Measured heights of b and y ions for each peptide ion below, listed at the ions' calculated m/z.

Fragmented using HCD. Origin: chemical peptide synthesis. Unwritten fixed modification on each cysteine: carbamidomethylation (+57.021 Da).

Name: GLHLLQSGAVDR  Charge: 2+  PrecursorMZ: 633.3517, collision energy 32
peak 171.113 / 1 <b2>
peak 175.119 / 25 <y1>
peak 308.172 / 93 <b3>
peak 389.214 / 2 <y3>
peak 421.256 / 40 <b4>
peak 460.251 / 1 <y4>
peak 517.273 / 11 <y5>
peak 534.340 / 15 <b5>
peak 548.299 / 62 <y10++>
peak 604.305 / 30 <y6>
peak 604.841 / 2 <y11++>
peak 662.398 / 5 <b6>
peak 732.363 / 52 <y7>
peak 749.430 / 2 <b7>
peak 806.452 / 1 <b8>
peak 845.448 / 100 <y8>
peak 877.489 / 2 <b9>
peak 958.532 / 69 <y9>
peak 976.557 / 1 <b10>
peak 1091.584 / 2 <b11>
peak 1095.591 / 4 <y10>

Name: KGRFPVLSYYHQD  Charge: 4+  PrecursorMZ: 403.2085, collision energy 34
peak 134.045 / 28 <y1>
peak 186.124 / 2 <b2>
peak 245.150 / 8 <b4++>
peak 262.103 / 16 <y2>
peak 281.616 / 1 <y4++>
peak 293.677 / 38 <b5++>
peak 342.225 / 3 <b3>
peak 343.211 / 100 <b6++>
peak 363.148 / 3 <y5++>
peak 399.162 / 43 <y3>
peak 399.753 / 48 <b7++>
peak 443.269 / 26 <b8++>
peak 489.293 / 5 <b4>
peak 524.801 / 2 <b9++>
peak 562.226 / 32 <y4>
peak 685.414 / 16 <b6>
peak 725.289 / 7 <y5>
peak 798.498 / 3 <b7>
peak 812.321 / 4 <y6>

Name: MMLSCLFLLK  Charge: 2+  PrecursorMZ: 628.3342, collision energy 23
peak 147.113 / 8 <y1>
peak 260.197 / 8 <y2>
peak 263.088 / 62 <b2>
peak 373.281 / 11 <y3>
peak 376.172 / 15 <b3>
peak 463.204 / 3 <b4>
peak 497.294 / 18 <y8++>
peak 520.349 / 9 <y4>
peak 562.814 / 9 <y9++>
peak 736.319 / 3 <b6>
peak 793.464 / 14 <y6>
peak 880.496 / 56 <y7>
peak 883.387 / 2 <b7>
peak 993.580 / 100 <y8>
peak 996.472 / 6 <b8>
peak 1109.556 / 3 <b9>
peak 1124.621 / 20 <y9>

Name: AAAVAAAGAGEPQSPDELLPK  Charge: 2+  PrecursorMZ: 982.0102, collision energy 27
peak 143.081 / 3 <b2>
peak 147.113 / 3 <y1>
peak 214.119 / 20 <b3>
peak 244.166 / 48 <y2>
peak 313.187 / 20 <b4>
peak 357.250 / 11 <y3>
peak 384.224 / 30 <b5>
peak 455.261 / 46 <b6>
peak 470.334 / 4 <y4>
peak 526.298 / 25 <b7>
peak 562.303 / 2 <y10++>
peak 583.320 / 30 <b8>
peak 599.376 / 4 <y5>
peak 654.357 / 20 <b9>
peak 655.335 / 4 <y12++>
peak 711.378 / 10 <b10>
peak 754.883 / 2 <y15++>
peak 790.402 / 2 <y16++>
peak 811.456 / 16 <y7>
peak 840.421 / 21 <b11>
peak 898.488 / 12 <y8>
peak 1026.547 / 2 <y9>
peak 1065.532 / 1 <b13>
peak 1123.599 / 100 <y10>
peak 1152.564 / 3 <b14>
peak 1252.642 / 9 <y11>
peak 1309.663 / 47 <y12>
peak 1380.701 / 17 <y13>
peak 1437.722 / 52 <y14>
peak 1508.759 / 26 <y15>
peak 1579.796 / 13 <y16>
peak 1606.771 / 2 <b18>
peak 1650.833 / 10 <y17>
peak 1719.855 / 3 <b19>

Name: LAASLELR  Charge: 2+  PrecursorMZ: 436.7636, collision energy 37
peak 175.119 / 33 <y1>
peak 185.128 / 48 <b2>
peak 256.166 / 4 <b3>
peak 288.203 / 32 <y2>
peak 343.198 / 1 <b4>
peak 417.246 / 18 <y3>
peak 530.330 / 19 <y4>
peak 617.362 / 45 <y5>
peak 688.399 / 100 <y6>
peak 759.436 / 62 <y7>

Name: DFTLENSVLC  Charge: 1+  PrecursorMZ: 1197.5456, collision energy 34
peak 179.048 / 27 <y1>
peak 263.103 / 32 <b2>
peak 292.133 / 52 <y2>
peak 364.150 / 100 <b3>
peak 391.201 / 4 <y3>
peak 477.234 / 27 <b4>
peak 592.276 / 2 <y5>
peak 606.277 / 28 <b5>
peak 720.320 / 6 <b6>
peak 721.319 / 1 <y6>
peak 807.352 / 17 <b7>
peak 906.420 / 2 <b8>

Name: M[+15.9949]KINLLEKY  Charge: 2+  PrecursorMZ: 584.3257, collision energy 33
peak 182.081 / 29 <y1>
peak 276.138 / 46 <b2>
peak 308.678 / 3 <b5++>
peak 310.176 / 100 <y2>
peak 389.222 / 43 <b3>
peak 390.219 / 6 <y6++>
peak 439.219 / 28 <y3>
peak 493.789 / 2 <b8++>
peak 503.265 / 17 <b4>
peak 510.808 / 9 <y8++>
peak 616.349 / 56 <b5>
peak 729.433 / 45 <b6>
peak 779.430 / 42 <y6>
peak 858.475 / 52 <b7>
peak 892.514 / 54 <y7>
peak 986.570 / 3 <b8>
peak 1020.609 / 10 <y8>

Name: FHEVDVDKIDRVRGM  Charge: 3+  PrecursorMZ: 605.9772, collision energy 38
peak 150.058 / 33 <y1>
peak 285.135 / 73 <b2>
peak 309.679 / 14 <y5++>
peak 414.177 / 21 <b3>
peak 462.249 / 5 <y4>
peak 487.782 / 94 <y8++>
peak 545.295 / 9 <y9++>
peak 594.830 / 48 <y10++>
peak 618.350 / 12 <y5>
peak 652.343 / 19 <y11++>
peak 701.877 / 63 <y12++>
peak 766.398 / 100 <y13++>